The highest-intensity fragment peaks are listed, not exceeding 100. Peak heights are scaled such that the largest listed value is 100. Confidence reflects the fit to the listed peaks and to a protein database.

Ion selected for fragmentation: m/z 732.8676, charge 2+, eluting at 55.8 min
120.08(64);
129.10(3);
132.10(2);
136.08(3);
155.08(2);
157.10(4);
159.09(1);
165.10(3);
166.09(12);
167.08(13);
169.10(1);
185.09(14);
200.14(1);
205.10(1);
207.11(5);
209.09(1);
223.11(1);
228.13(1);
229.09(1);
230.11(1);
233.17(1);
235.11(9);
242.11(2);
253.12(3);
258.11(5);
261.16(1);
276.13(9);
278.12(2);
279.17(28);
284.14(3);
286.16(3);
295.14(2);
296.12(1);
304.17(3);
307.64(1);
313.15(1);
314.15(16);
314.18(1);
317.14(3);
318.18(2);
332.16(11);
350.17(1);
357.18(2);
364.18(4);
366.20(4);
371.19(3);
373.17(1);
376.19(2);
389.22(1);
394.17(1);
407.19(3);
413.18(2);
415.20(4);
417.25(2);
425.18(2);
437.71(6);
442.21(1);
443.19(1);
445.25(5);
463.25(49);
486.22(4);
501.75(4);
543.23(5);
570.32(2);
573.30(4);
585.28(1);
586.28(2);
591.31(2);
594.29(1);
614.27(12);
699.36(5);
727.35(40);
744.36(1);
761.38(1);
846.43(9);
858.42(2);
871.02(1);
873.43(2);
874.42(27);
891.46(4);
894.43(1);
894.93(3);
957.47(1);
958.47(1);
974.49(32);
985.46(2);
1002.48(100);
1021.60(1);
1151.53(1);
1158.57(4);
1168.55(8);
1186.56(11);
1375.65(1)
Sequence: RC[Carbamidomethyl]PEALFQPSFL
P(correct): 70%
Competing matches: RC[Carbamidomethyl]PEAIFQPSFL (confidence 30%)
These differ only by I and L, which have the same mass.
Precursor neutral mass: 1463.721 Da
What each peak is (best match): 132.10 y(1), 279.17 y(2), 366.20 y(3), 463.25 y(4), 591.31 y(5), 317.14 b(2), 543.23 b(4), 614.27 b(5), 727.35 b(6), 364.18 b(6)++, 874.42 b(7), 437.71 b(7)++, 1002.48 b(8), 501.75 b(8)++, 1186.56 b(10), 445.25 y(4)-H2O, 573.30 y(5)-H2O, 985.46 b(8)-NH3, 1168.55 b(10)-H2O, 699.36 a(6), 846.43 a(7), 974.49 a(8), 1158.57 a(10), 157.10 PS-CO internal, 167.08 PS-H2O internal, 185.09 PS internal, 207.11 SF-CO internal, 235.11 SF internal, 276.13 FQ internal, 314.15 PSF-H2O internal, 332.16 PSF internal, 120.08 Imm-F

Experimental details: The sample under study is from Homo sapiens. Sample conditions: strain: HEK 293T; extract: chymotrypsin digest. Digest: chymotrypsin. Instrument = Q Exactive; fragmentation = HCD.